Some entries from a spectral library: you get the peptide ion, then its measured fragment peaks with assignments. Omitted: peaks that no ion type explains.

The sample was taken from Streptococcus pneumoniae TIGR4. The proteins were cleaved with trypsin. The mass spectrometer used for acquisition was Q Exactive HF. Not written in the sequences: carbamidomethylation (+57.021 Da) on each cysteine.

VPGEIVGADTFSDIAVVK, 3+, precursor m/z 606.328
130.086	26	y_1-NH3
147.113	30	y_1
171.111	17	int. AV
246.180	29	y_2
284.123	59	int. PGE
345.244	34	y_3
387.186	50	int. SDIA
397.206	60	int. PGEI
399.222	16	int. GEIV
416.289	38	y_4
468.280	29	a_5
496.271	71	b_5
529.374	30	y_5
595.356	18	b_6
644.392	27	y_6
652.353	17	y_13-H2O²⁺
731.440	100	y_7
838.414	25	b_9
878.511	22	y_8
Confidence in the match: confident, 99%

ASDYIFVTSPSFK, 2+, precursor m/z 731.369
120.080	23	immonium F
129.102	7	y_1-H2O
131.081	4	a_2
136.076	44	immonium Y
141.066	9	b_2-H2O
147.113	9	y_1
159.076	7	b_2
256.093	36	b_3-H2O
274.104	60	b_3
294.178	14	y_2
366.131	10	int. SDY
381.213	6	y_3
409.171	36	a_4
437.167	12	b_4
460.256	9	y_4-H2O
478.268	100	y_4
565.294	26	y_5
666.342	29	y_6
765.412	22	y_7
912.489	53	y_8
Confidence in the match: confident, 99%

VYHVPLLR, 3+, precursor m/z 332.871
70.065	35	immonium P
72.081	98	immonium V
86.097	12	immonium L/I
110.071	51	immonium H
136.076	13	immonium Y
175.118	39	y_1
249.672	8	y_4²⁺
271.177	11	y_2-NH3
288.204	22	y_2
382.186	10	b_3-H2O
400.199	64	b_3
481.308	13	y_4-NH3
498.340	100	y_4
597.409	35	y_5
Confidence in the match: confident, 99%

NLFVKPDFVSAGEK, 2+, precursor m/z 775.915
120.081	64	immonium F
129.102	66	y_1-H2O
147.113	12	y_1
200.139	85	a_2
211.108	5	b_2-NH3
213.085	7	int. PD
219.148	11	int. FV-CO
228.135	66	b_2
247.144	5	int. FV
261.159	4	int. LF
276.157	3	y_2
333.177	16	y_3
345.141	3	int. SAGE
347.208	6	a_3
357.195	7	b_3-H2O
358.176	9	b_3-NH3
375.203	100	b_3
405.213	3	int. FVSA
474.271	3	b_4
491.245	27	y_5
539.282	8	y_10²⁺
590.313	7	y_6
737.380	17	y_7
852.408	7	y_8
931.448	9	y_9-H2O
949.464	91	y_9
1059.541	5	y_10-H2O
1077.563	30	y_10
1176.626	16	y_11
Confidence in the match: confident, 99%

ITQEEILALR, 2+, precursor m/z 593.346
86.097	100	immonium L/I
101.071	32	immonium Q
175.119	22	y_1
187.145	35	a_2
215.140	20	b_2
230.112	25	int. TQ
359.244	28	y_3
472.323	48	y_4
477.272	25	y_8-H2O²⁺
585.406	34	y_5
714.442	46	y_6
843.482	49	y_7
971.539	26	y_8
Confidence in the match: confident, 99%

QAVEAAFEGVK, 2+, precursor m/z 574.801
102.056	46	immonium E
120.081	100	immonium F
129.103	24	y_1-H2O
130.087	18	y_1-NH3
147.113	41	y_1
183.076	22	b_2-NH3
277.117	24	int. FE
282.146	63	b_3-NH3
303.202	56	y_3
334.139	21	int. FEG
411.184	31	b_4-NH3
432.243	40	y_4
482.222	24	b_5-NH3
579.314	53	y_5
650.349	76	y_6
721.387	70	y_7
850.426	37	y_8
Confidence in the match: confident, 99%